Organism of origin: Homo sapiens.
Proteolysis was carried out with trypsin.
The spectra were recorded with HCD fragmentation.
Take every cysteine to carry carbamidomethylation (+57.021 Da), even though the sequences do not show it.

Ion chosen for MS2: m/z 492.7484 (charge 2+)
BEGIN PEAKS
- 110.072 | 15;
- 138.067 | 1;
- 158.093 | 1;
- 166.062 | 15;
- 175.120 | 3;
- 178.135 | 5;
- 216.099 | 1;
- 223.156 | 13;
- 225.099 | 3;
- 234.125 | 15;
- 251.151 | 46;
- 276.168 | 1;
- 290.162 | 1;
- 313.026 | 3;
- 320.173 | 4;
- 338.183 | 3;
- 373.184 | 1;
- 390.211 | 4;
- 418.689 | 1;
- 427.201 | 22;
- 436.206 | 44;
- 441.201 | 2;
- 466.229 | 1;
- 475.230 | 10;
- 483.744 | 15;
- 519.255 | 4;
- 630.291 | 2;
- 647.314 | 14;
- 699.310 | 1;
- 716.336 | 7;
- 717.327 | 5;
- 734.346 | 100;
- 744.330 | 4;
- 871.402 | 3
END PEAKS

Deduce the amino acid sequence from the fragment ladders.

A precursor at m/z 492.7484 with charge 2+ means a neutral mass of 983.482 Da.

We read the y series from the C-terminus, starting from water plus a proton (19.018):
y1 175.120: +156.102 = R
y2 276.168: +101.048 = T
y3 390.211: +114.043 = N
y4 519.255: +129.044 = E
y5 647.314: +128.059 = Q
y6 734.346: +87.032 = S
y7 871.402: +137.056 = H
MH+ - last y ion: 113.09 = L/I

b fragments, read from the N-terminus, starting with one proton (1.007):
b2 251.151: +250.144 = maybe H + L/I; order not shown
b3 338.183: +87.032 = S

The match is LHSQENTR (calculated mass 983.478 Da). The ladders do not distinguish L from I.

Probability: 0.99
Peak identities: y6 at 734.346; b2 at 251.151; y7^2+ at 436.206; y7-18^2+ at 427.201; prec-18^2+ at 483.744; immonium H at 110.072; y5 at 647.314; a2 at 223.156; y6-18 at 716.336; y3 at 390.211; y4 at 519.255; b3-18 at 320.173; internal HS at 225.099; b3 at 338.183; y7 at 871.402; y1 at 175.120; y5-17 at 630.291; y3-17 at 373.184; y1-17 at 158.093; internal SQ at 216.099; y2 at 276.168